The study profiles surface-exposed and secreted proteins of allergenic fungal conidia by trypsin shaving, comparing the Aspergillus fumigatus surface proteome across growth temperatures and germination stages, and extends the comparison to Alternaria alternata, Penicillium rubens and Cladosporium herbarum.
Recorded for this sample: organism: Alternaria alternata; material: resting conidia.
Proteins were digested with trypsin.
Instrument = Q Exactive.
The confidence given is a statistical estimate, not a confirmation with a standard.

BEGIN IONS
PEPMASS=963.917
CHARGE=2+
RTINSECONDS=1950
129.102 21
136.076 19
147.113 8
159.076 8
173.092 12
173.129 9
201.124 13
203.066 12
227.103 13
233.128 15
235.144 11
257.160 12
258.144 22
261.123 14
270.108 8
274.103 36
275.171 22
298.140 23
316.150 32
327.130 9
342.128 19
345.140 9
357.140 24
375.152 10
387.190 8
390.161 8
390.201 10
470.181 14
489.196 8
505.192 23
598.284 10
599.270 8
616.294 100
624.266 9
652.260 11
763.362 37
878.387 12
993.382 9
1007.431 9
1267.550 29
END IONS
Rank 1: ISDATGDPYEDFPEDQK (0.99)
Formula: C83H119N19O34
Share of listed intensity explained: 88%
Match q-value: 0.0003
Residues whose order the peaks leave open: I1-S2, T5-D7, P8-Y9, P13-E14
Peak annotations: y1-H2O = 129.10 | immonium Y = 136.08 | y1 = 147.11 | internal TG = 159.08 | internal AT = 173.09 | a2 = 173.13 | b2 = 201.12 | internal SD = 203.07 | internal PE = 227.10 | internal PY-CO = 233.13 | y2-H2O = 257.16 | y2-NH3 = 258.14 | internal PY = 261.12 | internal GDP = 270.11 | internal SDA = 274.10 | y2 = 275.17 | b3-H2O = 298.14 | b3 = 316.15 | internal PED = 342.13 | internal DATG = 345.14 | internal SDAT = 375.15 | b4 = 387.19 | y3 = 390.20 | internal EDFP = 489.20 | internal DPYE = 505.19 | y5-H2O = 598.28 | y5-NH3 = 599.27 | y5 = 616.29 | internal PYEDF = 652.26 | y6 = 763.36 | y7 = 878.39 | y8 = 1007.43 | y10 = 1267.55